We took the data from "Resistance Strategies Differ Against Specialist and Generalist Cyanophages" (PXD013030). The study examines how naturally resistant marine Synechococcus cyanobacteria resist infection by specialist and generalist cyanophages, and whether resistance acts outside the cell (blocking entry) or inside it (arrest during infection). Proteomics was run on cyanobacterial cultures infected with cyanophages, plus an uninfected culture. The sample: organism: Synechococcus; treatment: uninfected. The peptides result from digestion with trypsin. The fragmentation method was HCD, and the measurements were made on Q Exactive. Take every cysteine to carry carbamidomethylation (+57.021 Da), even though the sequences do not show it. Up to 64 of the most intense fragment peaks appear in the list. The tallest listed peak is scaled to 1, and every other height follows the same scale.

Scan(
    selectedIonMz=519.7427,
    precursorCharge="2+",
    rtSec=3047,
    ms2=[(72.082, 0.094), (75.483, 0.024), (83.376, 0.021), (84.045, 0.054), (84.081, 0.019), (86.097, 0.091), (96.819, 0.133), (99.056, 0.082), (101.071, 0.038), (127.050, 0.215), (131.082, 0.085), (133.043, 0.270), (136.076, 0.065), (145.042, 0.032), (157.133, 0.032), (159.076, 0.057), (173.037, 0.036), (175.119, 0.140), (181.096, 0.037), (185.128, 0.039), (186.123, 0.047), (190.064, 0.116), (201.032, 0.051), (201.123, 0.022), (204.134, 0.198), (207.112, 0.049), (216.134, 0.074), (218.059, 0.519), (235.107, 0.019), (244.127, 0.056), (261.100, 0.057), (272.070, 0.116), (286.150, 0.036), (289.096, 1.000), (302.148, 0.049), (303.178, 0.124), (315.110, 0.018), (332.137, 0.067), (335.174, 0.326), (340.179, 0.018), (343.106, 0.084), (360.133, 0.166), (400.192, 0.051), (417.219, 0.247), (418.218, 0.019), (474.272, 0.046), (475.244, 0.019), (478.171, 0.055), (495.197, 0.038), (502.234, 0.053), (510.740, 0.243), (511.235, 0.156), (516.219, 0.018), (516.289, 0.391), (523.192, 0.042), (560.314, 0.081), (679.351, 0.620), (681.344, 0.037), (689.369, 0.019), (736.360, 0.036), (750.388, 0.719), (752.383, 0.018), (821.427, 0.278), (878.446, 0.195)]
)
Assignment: CGAAYVNQR [very strong]
Modifications: only the fixed ones
Formula: C42H67N15O14S
Monoisotopic mass: 1037.4713 Da
Precursor error: -0.4 ppm
Precursor neutral mass: 1037.471 Da
Residues whose order the peaks leave open: none
Fragment ions: {"y(1)": 175.119, "y(2)": 303.178, "y(3)": 417.219, "y(4)": 516.289, "y(5)": 679.351, "y(5) 2+": 340.179, "y(6)": 750.388, "y(7)": 821.427, "y(8)": 878.446, "b(2)": 218.059, "b(3)": 289.096, "b(4)": 360.133, "b(5)": 523.192, "y(2)-NH3": 286.150, "y(3)-NH3": 400.192, "a(1)": 133.043, "a(2)": 190.064, "a(3)": 261.100, "a(4)": 332.137, "parent-H2O 2+": 510.740, "int AY-CO": 207.112, "int AY": 235.107, "imm. V": 72.082, "imm. Q-NH3": 84.045, "imm. Q": 101.071, "imm. Y": 136.076}